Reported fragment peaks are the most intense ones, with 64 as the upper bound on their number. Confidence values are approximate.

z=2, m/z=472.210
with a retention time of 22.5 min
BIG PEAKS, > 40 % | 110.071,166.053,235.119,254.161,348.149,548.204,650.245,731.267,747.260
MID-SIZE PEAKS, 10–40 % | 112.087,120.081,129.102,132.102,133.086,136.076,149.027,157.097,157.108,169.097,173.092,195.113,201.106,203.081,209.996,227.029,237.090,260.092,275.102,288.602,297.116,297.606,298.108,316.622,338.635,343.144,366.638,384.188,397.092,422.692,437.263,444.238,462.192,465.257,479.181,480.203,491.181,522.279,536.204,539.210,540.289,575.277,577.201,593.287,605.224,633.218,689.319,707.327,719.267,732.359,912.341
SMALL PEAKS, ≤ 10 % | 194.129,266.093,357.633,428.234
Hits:
1. HPMGGLNAM[Oxidation] (firm)
Modifications: oxidation on M9; Formula: C38H62N12O12S2; Explained intensity: 29%; From protein: CUGBP Elav-like family member 1 (CELF1, Q92879); Residues whose order the peaks leave open: H1-P2, M3-G5
Annotated peaks:
Imm-H 110.071
y1+ 166.053
y2-CH4SO+ 173.092
b2+ 235.119
y2+ 237.090
internal PMGG 343.144
b3-H2O+ 348.149
b5-H2O+ 462.192
b5+ 480.203
b6-H2O+ 575.277
b6+ 593.287
b7-H2O+ 689.319
b7+ 707.327

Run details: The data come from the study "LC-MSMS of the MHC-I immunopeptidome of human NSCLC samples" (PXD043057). Species: Homo sapiens. Take into account that no protease digestion was applied to these peptides. Spectra were acquired on orbitrap.